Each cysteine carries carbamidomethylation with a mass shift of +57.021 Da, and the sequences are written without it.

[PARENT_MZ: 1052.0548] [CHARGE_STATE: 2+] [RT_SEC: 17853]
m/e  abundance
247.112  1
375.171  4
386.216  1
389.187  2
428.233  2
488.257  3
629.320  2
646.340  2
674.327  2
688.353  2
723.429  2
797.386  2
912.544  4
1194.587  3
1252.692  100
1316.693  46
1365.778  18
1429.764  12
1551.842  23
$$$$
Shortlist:
  VM[Oxidation]QLWLPAGDTLLEM[Oxidation]VVR, 0.90
Molecular formula: C94H155N23O27S2; Calculated monoisotopic mass: 2102.0904 Da; Mass error: +2.2 ppm; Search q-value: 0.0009; Protein match: Elongation factor 2, putative (BN1205_043820, B6KID3); Protein positions: 313-330; Precursor neutral mass: 2102.095 Da; Order not shown by the fragments: V1-M2, P7-R18
Ion assignments: 1252.692 (y12-CH4SO), 1316.693 (y12), 1365.778 (y13-CH4SO), 1429.764 (y13), 375.171 (b3), 488.257 (b4), 674.327 (b5), 646.340 (a5), 389.187 (int. M[Oxidation]QL), 428.233 (int. QLW), 247.112 (b2)

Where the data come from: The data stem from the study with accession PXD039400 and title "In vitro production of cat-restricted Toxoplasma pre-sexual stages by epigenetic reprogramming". The study covers Homo sapiens and Toxoplasma gondii RH. Recorded for this sample: strain: RH AP2XII-1 mAID / AP2XI-2 mAID; material: infected human foreskin fibroblast cells; genotype: AP2XII-1 and AP2XI-2 conditional double knockdown (auxin-inducible degron); treatment: indole-3-acetic acid (AP2 depletion); time: 48 h; medium: DMEM with 10% fetal bovine serum. Protein digestion was performed with trypsin. The measurements were made on Q Exactive HF.